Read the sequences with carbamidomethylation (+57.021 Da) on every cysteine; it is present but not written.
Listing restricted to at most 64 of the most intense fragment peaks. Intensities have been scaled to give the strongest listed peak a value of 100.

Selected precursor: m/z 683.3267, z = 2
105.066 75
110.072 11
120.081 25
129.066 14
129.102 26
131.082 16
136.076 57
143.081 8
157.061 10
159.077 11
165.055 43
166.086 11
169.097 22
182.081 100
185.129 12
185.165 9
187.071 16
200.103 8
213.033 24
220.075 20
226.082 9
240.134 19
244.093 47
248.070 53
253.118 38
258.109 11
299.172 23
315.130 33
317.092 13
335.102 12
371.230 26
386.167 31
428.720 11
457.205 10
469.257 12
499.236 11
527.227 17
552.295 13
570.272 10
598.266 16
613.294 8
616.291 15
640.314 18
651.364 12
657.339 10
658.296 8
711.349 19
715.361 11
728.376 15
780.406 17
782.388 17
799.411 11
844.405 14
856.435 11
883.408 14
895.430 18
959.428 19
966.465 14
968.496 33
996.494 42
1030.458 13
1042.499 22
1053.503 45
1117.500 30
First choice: LANMGGLAAGADAAY 99%
Modified residues: none; Mass error: -0.4 ppm; Backbone bonds with an ion: 9 of 14; Protein: ATP-dependent 6-phosphofructokinase, platelet type (PFKP, Q01813); Species: Homo sapiens; Residues the ladder does not order: L1-A2, M4-L7, A11-D12
Annotation: 182.081 (y1), 253.118 (y2), 185.129 (b2), 299.172 (b3), 657.339 (b7), 728.376 (b8), 799.411 (b9), 856.435 (b10), 1042.499 (b12), 527.227 (b6-NH3), 640.314 (b7-NH3), 711.349 (b8-NH3), 782.388 (b9-NH3), 200.103 (internal-AAG), 244.093 (internal-GAD), 258.109 (internal-ADA), 315.130 (internal-AGAD), 136.076 (Y immonium)
Probably mixed in: SCSADEVM(ox)RFF/2 at m/z 682.78, with 166.086 (y1), 248.070 (b2), 335.102 (b3), 469.257 (y3), 616.291 (y4), 715.361 (y5), 844.405 (y6), 959.428 (y7), 1117.500 (y9)

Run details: The sample was taken from Homo sapiens. Sample conditions: material: prefrontal cortex, sarkosyl-insoluble filament extract; clinical group: FTLD-TDP type C; extract: sarkosyl-insoluble, chymotrypsin digest; fraction: 3. Proteolysis: chymotrypsin. MS/MS on Q Exactive Plus, fragmentation by HCD.